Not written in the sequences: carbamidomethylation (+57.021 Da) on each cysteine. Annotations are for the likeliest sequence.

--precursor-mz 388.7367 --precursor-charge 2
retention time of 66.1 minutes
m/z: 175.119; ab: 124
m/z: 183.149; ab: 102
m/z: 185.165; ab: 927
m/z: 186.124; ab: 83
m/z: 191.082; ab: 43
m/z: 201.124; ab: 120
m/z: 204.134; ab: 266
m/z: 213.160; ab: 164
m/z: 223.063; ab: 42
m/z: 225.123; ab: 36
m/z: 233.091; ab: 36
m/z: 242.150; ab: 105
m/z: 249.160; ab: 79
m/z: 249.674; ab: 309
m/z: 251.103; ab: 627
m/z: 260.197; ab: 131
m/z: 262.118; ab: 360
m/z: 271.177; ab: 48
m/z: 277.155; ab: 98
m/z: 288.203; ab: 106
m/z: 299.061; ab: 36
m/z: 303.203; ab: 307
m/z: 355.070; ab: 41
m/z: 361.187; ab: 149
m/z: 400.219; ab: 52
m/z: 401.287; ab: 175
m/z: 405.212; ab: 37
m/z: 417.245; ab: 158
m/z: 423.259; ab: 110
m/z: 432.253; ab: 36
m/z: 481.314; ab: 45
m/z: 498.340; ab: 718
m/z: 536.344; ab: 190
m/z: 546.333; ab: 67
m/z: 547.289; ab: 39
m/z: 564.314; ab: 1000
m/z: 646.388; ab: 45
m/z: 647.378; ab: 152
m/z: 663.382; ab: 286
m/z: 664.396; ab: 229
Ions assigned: y2 204.13, y3 303.20, y4 417.25, y5 564.31, y6 663.38, b2 213.16, y2-H2O 186.12, y4-NH3 400.22, y5-NH3 547.29, a2 185.17, internal FN 262.12, internal VFN 361.19
Leading candidate: LVFNVGK 99%
Modified residues: none | Elemental formula: C37H61N9O9 | Monoisotopic mass: 775.4592 Da | Mass error: -0.5 ppm | Explained intensity: 49% | Bonds covered: 5 of 6 | Source protein: Uncharacterized HIT-like protein aq_141 (aq_141, O66536) | Protein positions: 91-97 | Species: Aquifex aeolicus | Precursor neutral mass: 775.459 Da

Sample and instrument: Sample origin: Aquifex aeolicus. The sample: strain: VF5; material: cells; medium: SME mineral medium with thiosulfate under H2/CO2; time: late exponential phase; extract: total protein extract (5% SDS), S-Trap digestion. The protease used was trypsin. Measured on Q Exactive (HCD).